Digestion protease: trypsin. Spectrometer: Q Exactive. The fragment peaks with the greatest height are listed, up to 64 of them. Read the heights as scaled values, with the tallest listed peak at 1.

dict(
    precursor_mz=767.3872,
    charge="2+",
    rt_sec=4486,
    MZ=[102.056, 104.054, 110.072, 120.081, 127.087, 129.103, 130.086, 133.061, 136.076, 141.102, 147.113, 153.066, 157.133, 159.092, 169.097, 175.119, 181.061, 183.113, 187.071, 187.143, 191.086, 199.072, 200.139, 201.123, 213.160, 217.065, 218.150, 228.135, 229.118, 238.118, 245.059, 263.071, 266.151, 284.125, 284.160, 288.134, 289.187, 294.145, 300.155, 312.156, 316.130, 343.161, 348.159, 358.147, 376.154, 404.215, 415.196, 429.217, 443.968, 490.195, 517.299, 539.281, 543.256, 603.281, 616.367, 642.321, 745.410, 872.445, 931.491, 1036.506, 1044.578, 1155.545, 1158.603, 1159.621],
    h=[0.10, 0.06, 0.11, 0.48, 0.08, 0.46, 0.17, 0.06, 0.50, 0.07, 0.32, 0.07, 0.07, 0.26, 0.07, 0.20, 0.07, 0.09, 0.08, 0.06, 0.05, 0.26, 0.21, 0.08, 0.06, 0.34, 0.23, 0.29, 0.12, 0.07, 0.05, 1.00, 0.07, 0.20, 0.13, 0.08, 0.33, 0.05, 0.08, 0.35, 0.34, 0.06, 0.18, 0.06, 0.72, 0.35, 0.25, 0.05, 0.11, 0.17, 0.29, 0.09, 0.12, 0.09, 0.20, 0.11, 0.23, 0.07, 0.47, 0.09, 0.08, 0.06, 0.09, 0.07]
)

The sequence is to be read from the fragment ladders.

Neutral mass 1532.760 Da (precursor m/z 767.3872, 2+).

With water plus a proton (19.018) as the starting point, the y ladder from the C-terminus reads:
y1 147.113: +128.095 = K
y2 218.150: +71.037 = A
y3 289.187: +71.037 = A
y4 404.215: +115.028 = D
y5 517.299: +113.084 = L/I
y6 616.367: +99.068 = V
y7 745.410: +129.043 = E
y8 931.491: +186.081 = W
y9 1044.578: +113.087 = L/I
Last y ion to whole peptide (MH+): 489.19 = an unassigned stretch

The b-ion series, read from the N-terminus, with a start of 1.007 (one proton):
b2 263.071: +262.064 = maybe D + M(+15.99), or M + M; order not shown
b3 376.154: +113.083 = L/I
b4 490.195: +114.041 = N
b5 603.281: +113.086 = L/I

These singly charged ions give only part of the sequence: (262.064 Da)LNLWEVLDAAK. L is written for L/I.

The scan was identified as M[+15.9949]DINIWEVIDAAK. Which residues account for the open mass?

M[+15.9949]D weighs 262.062, for the gap of 262.064.
Whole peptide: calculated 1532.754 Da, measured 1532.760.

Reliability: 99%
Assigned peaks: y1 at 147.11, y2 at 218.15, y3 at 289.19, y4 at 404.22, y5 at 517.30, y6 at 616.37, y7 at 745.41, y8 at 931.49, y9 at 1044.58, b2 at 263.07, b3 at 376.15, b4 at 490.20, b5 at 603.28, y1-H2O at 129.10, y1-NH3 at 130.09, y2-H2O at 200.14, y2-NH3 at 201.12, b2-CH4SO at 199.07, b2-H2O at 245.06, b3-CH4SO at 312.16, b3-H2O at 358.15, b5-CH4SO at 539.28, a3 at 348.16, internal DA at 187.07, internal VI at 213.16, internal IN at 228.14, internal DI at 229.12, internal WE-CO at 288.13, internal IDA at 300.16, internal WE at 316.13, internal DIN at 343.16, internal WEV at 415.20, internal IWE at 429.22, internal NIWE at 543.26, Imm-E at 102.06, Imm-M at 104.05, Imm-W at 159.09